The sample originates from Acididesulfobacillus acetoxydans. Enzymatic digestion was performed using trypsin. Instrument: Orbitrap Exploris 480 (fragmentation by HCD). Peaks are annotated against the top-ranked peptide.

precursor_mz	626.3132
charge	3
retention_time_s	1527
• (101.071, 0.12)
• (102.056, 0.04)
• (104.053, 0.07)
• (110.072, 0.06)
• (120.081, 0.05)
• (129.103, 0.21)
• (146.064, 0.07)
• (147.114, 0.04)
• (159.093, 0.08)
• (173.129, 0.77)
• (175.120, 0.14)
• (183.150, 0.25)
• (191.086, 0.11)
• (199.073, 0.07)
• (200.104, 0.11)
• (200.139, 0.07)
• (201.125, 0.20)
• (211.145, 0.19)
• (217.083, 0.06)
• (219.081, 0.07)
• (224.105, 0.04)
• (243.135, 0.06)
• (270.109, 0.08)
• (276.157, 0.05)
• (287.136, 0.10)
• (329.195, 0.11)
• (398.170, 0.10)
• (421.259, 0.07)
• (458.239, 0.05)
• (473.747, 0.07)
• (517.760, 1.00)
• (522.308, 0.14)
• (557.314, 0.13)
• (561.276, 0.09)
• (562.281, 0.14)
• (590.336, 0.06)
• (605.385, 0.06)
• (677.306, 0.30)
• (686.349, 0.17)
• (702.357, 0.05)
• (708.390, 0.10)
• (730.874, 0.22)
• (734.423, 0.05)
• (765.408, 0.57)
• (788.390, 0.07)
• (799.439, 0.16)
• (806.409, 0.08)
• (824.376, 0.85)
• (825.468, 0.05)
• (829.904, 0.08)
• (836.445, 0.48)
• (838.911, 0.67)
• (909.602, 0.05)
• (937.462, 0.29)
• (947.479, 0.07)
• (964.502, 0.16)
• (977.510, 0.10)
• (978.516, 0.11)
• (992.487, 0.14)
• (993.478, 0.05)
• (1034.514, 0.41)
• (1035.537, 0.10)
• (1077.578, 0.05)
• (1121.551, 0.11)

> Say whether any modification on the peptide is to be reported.
Modifications to report: none.

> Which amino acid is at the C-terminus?
Lysine (K)

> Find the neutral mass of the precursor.
It comes to 1875.918 Da, via (m/z − 1.00728) × 3.

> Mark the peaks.
147.114 = y1 +K, 276.157 = y2 +E, 590.336 = y4 +WK, 806.409 = y6 +SE, 992.487 = y7 +W, 702.357 = y10^2 +PWK, 730.874 = y11^2 +G, 788.390 = y12^2 +D, 838.911 = y13^2 +T, 201.125 = b2 +TV, 129.103 = y1-H2O, 829.904 = y13-H2O^2, 173.129 = a2, 270.109 = DGP internal, 102.056 = imm. E, 159.093 = imm. W

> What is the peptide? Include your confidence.
TVTDGPWKWSEWKEK
Chance of being right: 99%
Probable co-eluting peptide: ESAQAGWTFVR, charge 2, m/z 626.31; its peaks: 175.120 = y1, 217.083 = b2, 421.259 = y3, 522.308 = y4, 708.390 = y5, 765.408 = y6, 836.445 = y7, 964.502 = y8, 1035.537 = y9